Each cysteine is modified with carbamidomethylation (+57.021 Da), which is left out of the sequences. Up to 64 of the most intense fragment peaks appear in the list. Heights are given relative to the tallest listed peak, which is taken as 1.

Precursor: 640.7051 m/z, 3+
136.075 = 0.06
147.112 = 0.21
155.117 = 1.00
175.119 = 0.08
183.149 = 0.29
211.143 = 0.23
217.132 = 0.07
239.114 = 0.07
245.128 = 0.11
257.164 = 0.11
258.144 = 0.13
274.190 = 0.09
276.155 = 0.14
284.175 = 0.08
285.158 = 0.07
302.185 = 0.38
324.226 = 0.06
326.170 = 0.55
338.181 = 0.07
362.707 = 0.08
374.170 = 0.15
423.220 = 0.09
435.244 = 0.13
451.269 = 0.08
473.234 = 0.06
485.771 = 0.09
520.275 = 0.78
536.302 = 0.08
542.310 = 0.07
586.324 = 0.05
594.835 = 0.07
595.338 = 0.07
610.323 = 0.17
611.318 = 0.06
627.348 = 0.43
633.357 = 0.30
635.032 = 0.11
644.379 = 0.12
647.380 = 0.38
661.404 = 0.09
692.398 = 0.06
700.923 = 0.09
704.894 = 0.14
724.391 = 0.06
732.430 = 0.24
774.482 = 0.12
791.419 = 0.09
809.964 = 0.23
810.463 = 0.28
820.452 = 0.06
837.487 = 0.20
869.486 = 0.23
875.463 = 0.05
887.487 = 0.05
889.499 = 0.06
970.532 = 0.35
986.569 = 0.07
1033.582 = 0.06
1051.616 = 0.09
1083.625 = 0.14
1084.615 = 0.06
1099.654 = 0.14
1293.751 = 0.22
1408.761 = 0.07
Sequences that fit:
- (+26.02)-KFPLDPLITHVLPFEK	strong, 90%
Calculated mass: 1919.0921 Da; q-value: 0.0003; Protein's organism: Mus musculus; Order taken from the database: P3-L4
Peak labels: y1 = 147.112, b1 = 155.117, internal PL-CO = 183.149, internal PL = 211.143, internal FP-CO = 217.132, internal TH = 239.114, internal FP = 245.128, y2-H2O = 258.144, a2 = 274.190, y2 = 276.155, b2-H2O = 284.175, b2-NH3 = 285.158, b2 = 302.185, internal PLI = 324.226, internal PLD = 326.170, internal THV = 338.181, b6++ = 362.707, internal PFE = 374.170, y3 = 423.220, y7++ = 435.244, internal ITHV = 451.269, y8++ = 485.771, y4 = 520.275, y9++ = 542.310, b10-NH3++ = 586.324, b10++ = 594.835, b10++ iso1 = 595.338, b5-NH3 = 610.323, b5 = 627.348, y5 = 633.357, p-NH3+++ = 635.032, b11++ = 644.379, y11++ = 647.380, internal PLITHV = 661.404, b12-NH3++ = 692.398, b12++ = 700.923, y12++ = 704.894, b6 = 724.391, y6 = 732.430, y14++ = 809.964, y14++ iso1 = 810.463, b7-NH3 = 820.452, b7 = 837.487, y7 = 869.486, b15++ = 887.487, y8 = 970.532, b9 = 1051.616, y9 = 1083.625, y11 = 1293.751, y12 = 1408.761

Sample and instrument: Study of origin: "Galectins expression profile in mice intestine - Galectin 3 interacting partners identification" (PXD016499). The specimen is from Mus musculus. The sample: strain: C57BL/6; material: jejunum enterocytes. The sample was digested using trypsin. Acquired with HCD fragmentation.